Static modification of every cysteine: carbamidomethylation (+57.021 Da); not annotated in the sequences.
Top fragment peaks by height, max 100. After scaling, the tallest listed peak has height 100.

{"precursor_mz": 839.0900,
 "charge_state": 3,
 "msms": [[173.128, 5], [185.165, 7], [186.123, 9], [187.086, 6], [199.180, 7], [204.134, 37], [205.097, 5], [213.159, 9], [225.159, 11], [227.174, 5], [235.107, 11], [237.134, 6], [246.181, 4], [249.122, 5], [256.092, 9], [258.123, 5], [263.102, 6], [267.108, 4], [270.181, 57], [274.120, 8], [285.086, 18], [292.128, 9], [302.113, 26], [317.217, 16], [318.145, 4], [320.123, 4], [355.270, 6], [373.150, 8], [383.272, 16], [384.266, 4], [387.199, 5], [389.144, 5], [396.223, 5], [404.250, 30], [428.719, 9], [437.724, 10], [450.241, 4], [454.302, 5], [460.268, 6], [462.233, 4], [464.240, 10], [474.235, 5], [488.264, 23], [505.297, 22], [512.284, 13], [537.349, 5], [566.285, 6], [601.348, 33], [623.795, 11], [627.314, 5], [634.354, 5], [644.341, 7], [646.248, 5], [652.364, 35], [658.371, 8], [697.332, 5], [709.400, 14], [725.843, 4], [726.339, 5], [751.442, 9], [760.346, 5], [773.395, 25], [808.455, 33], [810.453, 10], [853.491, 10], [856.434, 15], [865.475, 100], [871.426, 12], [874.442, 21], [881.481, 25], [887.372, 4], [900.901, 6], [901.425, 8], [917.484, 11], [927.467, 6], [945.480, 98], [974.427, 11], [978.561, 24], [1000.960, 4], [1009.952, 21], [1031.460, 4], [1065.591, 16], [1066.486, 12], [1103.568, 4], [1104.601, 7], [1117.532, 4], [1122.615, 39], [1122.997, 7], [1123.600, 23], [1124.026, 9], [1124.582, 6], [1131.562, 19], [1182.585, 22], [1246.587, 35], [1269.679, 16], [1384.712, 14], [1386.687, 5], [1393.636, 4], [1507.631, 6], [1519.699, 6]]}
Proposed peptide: RM(+15.99)AILGDTAWDFGSLGGVFTSIGK
Assignment confidence: very low, 35%
Alternatives: RM(+15.99)AILGDTAWDFGSLGGVFTSLGK (very low, 30%); RM(+15.99)AILGDTAWDFGSIGGVFTSIGK (very low, 30%)
These differ only by I and L, which have the same mass.
Ion assignments (best match): y2-H2O at 186.123; internal IL-CO at 199.180; y2 at 204.134; internal FG at 205.097; internal IL at 227.174; internal DF-CO at 235.107; internal FT at 249.122; internal AW at 258.123; internal DF at 263.102; internal WD-CO at 274.120; internal FGS at 292.128; internal WD at 302.113; y3 at 317.217; internal DFG at 320.123; internal AWD at 373.150; b7(2+) at 387.199; y4 at 404.250; b8-H2O(2+) at 428.719; b8(2+) at 437.724; a4 at 460.268; b9-H2O(2+) at 464.240; b4 at 488.264; y5 at 505.297; b5-CH4SO at 537.349; b10(2+) at 566.285; b5 at 601.348; b11(2+) at 623.795; y6-H2O at 634.354; y6 at 652.364; b6 at 658.371; b12(2+) at 697.332; b7-CH4SO at 709.400; b13(2+) at 725.843; b13(2+) 13C at 726.339; b14-H2O(2+) at 760.346; b7 at 773.395; y8 at 808.455; b8-H2O at 856.434; y9 at 865.475; b8 at 874.442; b9-CH4SO at 881.481; a9 at 917.484; b9-H2O at 927.467; b9 at 945.480; y10 at 978.561; y11 at 1065.591; a10 at 1103.568; y12-H2O at 1104.601; y12 at 1122.615; b10 at 1131.562; b11-CH4SO at 1182.585; b11 at 1246.587; y13 at 1269.679; y14 at 1384.712; b14-H2O at 1519.699

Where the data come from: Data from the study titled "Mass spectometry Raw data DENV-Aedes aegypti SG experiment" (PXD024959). The study covers Aedes aegypti and Dengue virus. Protein cleavage by trypsin.